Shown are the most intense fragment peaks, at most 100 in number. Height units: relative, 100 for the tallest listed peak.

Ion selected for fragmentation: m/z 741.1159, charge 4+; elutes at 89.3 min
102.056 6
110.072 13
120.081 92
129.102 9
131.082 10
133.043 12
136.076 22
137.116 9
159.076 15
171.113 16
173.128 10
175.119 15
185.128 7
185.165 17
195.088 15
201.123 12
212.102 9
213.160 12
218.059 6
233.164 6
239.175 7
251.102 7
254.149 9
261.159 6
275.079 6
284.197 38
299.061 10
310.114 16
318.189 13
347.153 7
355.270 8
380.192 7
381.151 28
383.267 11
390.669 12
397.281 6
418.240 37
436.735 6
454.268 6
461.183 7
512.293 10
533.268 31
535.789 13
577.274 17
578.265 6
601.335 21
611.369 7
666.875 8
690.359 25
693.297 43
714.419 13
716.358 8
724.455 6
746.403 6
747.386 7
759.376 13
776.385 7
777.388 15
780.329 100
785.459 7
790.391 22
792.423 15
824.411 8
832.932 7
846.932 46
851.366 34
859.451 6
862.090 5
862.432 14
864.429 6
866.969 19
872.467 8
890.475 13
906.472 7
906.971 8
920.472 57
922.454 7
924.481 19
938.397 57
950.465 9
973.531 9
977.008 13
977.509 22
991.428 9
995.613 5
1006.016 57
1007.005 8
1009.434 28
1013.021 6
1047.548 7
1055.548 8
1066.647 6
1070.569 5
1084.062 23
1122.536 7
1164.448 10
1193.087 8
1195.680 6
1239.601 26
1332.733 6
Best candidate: GHDAPVLSLSFDPKDIFLASASC[Carbamidomethyl]DGSVR
Conf.: near certain, 99%
Formula: C129H201N35O43S; Matched intensity: 63%; Cleavages seen: 20 of 27; Protein: WD repeat and HMG-box DNA-binding protein 1 (WDHD1, O75717); Protein positions: 134-161; Precursor neutral mass: 2960.434 Da
Peak labels:
immonium H: 110.07
immonium F: 120.08
int. AS-CO: 131.08
immonium C(cam): 133.04
int. AS: 159.08
int. LS-CO: 173.13
y1: 175.12
int. LA: 185.13
int. VL-CO: 185.17
b2: 195.09
int. LS: 201.12
int. VL: 213.16
int. IF-CO: 233.16
int. IF: 261.16
b3: 310.11
y6(2+): 347.15
b8-H2O(2+): 380.19
b4: 381.15
y7(2+): 390.67
y4: 418.24
b9-H2O(2+): 436.74
int. PKDI: 454.27
y5: 533.27
b6: 577.27
int. PKDIF: 601.34
b7: 690.36
y6: 693.30
int. PKDIFL: 714.42
b8-H2O: 759.38
b8: 777.39
y7: 780.33
b15(2+): 790.39
b16(2+): 846.93
y8: 851.37
b9-H2O: 872.47
b9: 890.48
b17(2+): 920.47
y9: 938.40
b18(2+): 977.01
b10: 977.51
y10-H2O: 991.43
y10: 1009.43
y22(2+): 1193.09
b12: 1239.60

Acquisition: The sample is from Homo sapiens. Conditions of this sample: extract: whole proteome; method: triplex SILAC (light/medium/heavy), basic reversed-phase fractionation, Q Exactive; silac mix: light DMSO, medium lenalidomide 1 uM, heavy lenalidomide 10 uM; fraction: 02. Protease: trypsin. How were the ions fragmented? By HCD.